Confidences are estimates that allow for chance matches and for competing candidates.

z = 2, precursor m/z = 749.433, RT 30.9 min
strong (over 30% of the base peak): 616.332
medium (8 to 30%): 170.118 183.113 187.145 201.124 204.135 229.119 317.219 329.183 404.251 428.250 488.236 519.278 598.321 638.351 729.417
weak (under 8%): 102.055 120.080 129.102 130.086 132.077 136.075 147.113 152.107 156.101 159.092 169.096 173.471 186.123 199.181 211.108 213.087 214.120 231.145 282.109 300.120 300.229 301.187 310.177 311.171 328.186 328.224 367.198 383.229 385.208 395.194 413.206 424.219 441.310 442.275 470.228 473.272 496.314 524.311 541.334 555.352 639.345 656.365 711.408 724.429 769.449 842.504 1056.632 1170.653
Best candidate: EVVNK[hydroxyisobutyryl]LIPDSIGK (90%)
Mods: hydroxyisobutyrylation on K5 | Elemental formula: C67H116N16O22 | Explained intensity: 75% | Backbone bonds with an ion: 11 of 12 | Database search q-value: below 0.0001
Fragment annotation: a1 = 102.055, y1-18 = 129.102, y1-17 = 130.086, y1 = 147.113, y2-18 = 186.123, a2 = 201.124, y2 = 204.135, b2-18 = 211.108, PD internal = 213.087, VN internal = 214.120, b2 = 229.119, PDS-18 internal = 282.109, PDS internal = 300.120, K[hydroxyisobutyryl]L-28 internal = 300.229, NK[hydroxyisobutyryl]-28 internal = 301.187, b3-18 = 310.177, y3 = 317.219, b3 = 328.186, K[hydroxyisobutyryl]L internal = 328.224, NK[hydroxyisobutyryl] internal = 329.183, y4 = 404.251, IPDS internal = 413.206, b4-18 = 424.219, VNK[hydroxyisobutyryl] internal = 428.250, K[hydroxyisobutyryl]LI internal = 441.310, PDSIG internal = 470.228, y5 = 519.278, VNK[hydroxyisobutyryl]L internal = 541.334, NK[hydroxyisobutyryl]LI internal = 555.352, y6-18 = 598.321, y6 = 616.332, b5-18 = 638.351, b5 = 656.365, y7-18 = 711.408, y7 = 729.417, b6 = 769.449, y8 = 842.504, y9 = 1056.632

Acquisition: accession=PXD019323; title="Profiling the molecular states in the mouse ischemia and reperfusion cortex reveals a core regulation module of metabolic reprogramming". The specimen is from Mus musculus. For digestion, trypsin was used. Acquired on Q Exactive Plus with HCD.